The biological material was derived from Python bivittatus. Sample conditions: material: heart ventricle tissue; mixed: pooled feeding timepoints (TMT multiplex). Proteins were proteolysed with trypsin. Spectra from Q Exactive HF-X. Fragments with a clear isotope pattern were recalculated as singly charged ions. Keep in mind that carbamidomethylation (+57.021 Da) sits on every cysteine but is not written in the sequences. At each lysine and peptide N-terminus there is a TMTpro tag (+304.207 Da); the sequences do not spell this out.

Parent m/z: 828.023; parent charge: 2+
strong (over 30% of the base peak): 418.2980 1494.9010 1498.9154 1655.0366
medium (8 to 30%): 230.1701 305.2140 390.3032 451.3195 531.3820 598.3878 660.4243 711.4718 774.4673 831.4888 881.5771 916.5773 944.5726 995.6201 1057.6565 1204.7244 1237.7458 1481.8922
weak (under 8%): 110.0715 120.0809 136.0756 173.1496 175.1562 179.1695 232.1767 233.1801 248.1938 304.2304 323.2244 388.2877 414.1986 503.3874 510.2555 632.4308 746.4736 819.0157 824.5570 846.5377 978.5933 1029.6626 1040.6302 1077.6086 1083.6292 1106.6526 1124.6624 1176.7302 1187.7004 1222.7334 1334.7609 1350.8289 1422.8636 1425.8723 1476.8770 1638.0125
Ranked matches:
#1 ILENGLLFK, probability 99%
Modified residues: only the fixed ones; Calculated mass: 1654.0315 Da; Matched intensity: 70%; Backbone bonds with an ion: 8 of 8; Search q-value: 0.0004; Protein: Glycerol-3-phosphate dehydrogenase [NAD(+)] (LOC103053874, A0A9F2R8B7); Organism: Python bivittatus; Neutral mass: 1654.031 Da; Stretches of unproven order: none
Peak assignments:
120.0809: F immonium
305.2140: cleaved tag
390.3032: a1
414.1986: internal-LENG
418.2980: b1
451.3195: y1
503.3874: a2
531.3820: b2
598.3878: y2
632.4308: a3
660.4243: b3
711.4718: y3
746.4736: a4
774.4673: b4
819.0157: parent-H2O^2
824.5570: y4
831.4888: b5
881.5771: y5
916.5773: a6
944.5726: b6
978.5933: y6-NH3
995.6201: y6
1029.6626: a7
1040.6302: b7-NH3
1057.6565: b7
1106.6526: y7-H2O
1124.6624: y7
1176.7302: a8
1187.7004: b8-NH3
1204.7244: b8
1237.7458: y8
1655.0366: parent